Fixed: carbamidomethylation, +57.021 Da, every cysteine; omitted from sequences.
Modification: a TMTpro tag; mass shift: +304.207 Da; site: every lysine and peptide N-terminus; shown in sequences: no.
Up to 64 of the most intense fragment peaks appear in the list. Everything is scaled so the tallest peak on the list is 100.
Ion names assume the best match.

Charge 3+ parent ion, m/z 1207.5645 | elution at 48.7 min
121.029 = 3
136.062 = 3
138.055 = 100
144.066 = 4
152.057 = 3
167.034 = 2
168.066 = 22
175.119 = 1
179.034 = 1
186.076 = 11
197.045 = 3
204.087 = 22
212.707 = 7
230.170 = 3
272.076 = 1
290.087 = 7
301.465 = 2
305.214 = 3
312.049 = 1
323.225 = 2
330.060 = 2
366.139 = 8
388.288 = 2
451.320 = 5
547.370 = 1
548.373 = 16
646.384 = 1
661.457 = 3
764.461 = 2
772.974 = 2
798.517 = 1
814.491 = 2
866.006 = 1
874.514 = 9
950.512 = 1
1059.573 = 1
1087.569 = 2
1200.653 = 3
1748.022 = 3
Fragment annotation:
HexNAc fragment 138.055
HexNAc 204.087
HexNAc-2H2O 168.066
y2 548.373
HexNAc-H2O 186.076
Y1^2 874.514
HexHexNAc 366.139
y1 451.320
HexNAc fragment 144.066
whole tag 305.214
y3 661.457
Y1 1748.022
Y0^2 772.974
b3 646.384
y4 798.517
Peptide call: NNLTHLPK with an N-glycan of about 2076 Da, composition not settled
Estimated confidence: 0.90
Precursor neutral mass: 3619.672 Da

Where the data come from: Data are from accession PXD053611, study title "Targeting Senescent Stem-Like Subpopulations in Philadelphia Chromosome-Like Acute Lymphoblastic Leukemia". Source organism: Mus musculus. Recorded for this sample: run type: fraction series; material: leukemia cells from xenograft; health: CRLF2-rearranged Ph-like B-cell acute lymphoblastic leukemia; treatment: ruxolitinib in vivo; extract: TiO2 phosphopeptide enrichment; mixed channels: ruxolitinib 0, 3, 7, 28, 56 days in two xenograft models; fraction: 14. Protease: trypsin. Peptides were fragmented with HCD and the spectra were recorded on Q Exactive HF.